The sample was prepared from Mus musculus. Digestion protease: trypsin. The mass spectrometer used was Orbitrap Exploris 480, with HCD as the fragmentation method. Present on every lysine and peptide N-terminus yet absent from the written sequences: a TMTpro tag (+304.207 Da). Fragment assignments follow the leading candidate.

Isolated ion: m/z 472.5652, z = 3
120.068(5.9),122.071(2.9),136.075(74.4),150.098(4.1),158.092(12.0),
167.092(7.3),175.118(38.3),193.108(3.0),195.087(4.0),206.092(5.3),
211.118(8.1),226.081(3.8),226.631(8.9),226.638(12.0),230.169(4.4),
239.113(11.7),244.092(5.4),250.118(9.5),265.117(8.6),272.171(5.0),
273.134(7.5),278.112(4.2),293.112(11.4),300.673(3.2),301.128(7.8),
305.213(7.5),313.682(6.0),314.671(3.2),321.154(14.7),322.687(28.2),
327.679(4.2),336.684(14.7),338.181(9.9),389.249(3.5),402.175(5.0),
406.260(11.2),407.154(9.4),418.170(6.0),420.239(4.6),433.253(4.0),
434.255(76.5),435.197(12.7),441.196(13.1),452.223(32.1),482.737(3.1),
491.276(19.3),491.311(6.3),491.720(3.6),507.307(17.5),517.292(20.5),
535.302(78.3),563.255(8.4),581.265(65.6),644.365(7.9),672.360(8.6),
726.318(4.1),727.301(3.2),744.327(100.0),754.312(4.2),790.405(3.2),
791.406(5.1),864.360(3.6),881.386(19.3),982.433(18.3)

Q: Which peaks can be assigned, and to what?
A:
136.075	immonium Y
158.092	y1-17
175.118	y1
211.118	int(TH-28)
226.081	int(EN-18)
239.113	int(TH)
244.092	int(EN)
250.118	int(NY-28)
265.117	int(YE-28)
273.134	int(HY-28)
278.112	int(NY)
293.112	int(YE)
301.128	int(HY)
305.213	cleaved tag
321.154	y2-17
327.679	b3-18(2+)
336.684	b3(2+)
338.181	y2
402.175	int(THY)
406.260	a1
407.154	int(YEN)
434.255	b1
435.197	y3-17
441.196	y6(2+)
452.223	y3
482.737	b5(2+)
491.720	y7(2+)
507.307	a2
517.292	b2-18
535.302	b2
563.255	y4-18
581.265	y4
644.365	a3
672.360	b3
726.318	y5-18
727.301	y5-17
744.327	y5
864.360	y6-17
881.386	y6
982.433	y7

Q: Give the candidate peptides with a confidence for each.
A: ETHYENYR
Confidence: 0.99

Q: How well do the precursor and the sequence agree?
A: Since the calculated m/z is 472.5673, the error works out to -4.5 ppm.

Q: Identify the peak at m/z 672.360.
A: It is b3 at m/z 672.360: the first 3 residues (ETH), charge 1+.

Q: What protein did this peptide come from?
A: Septin-4 (Septin4, P28661), residues 401 to 408.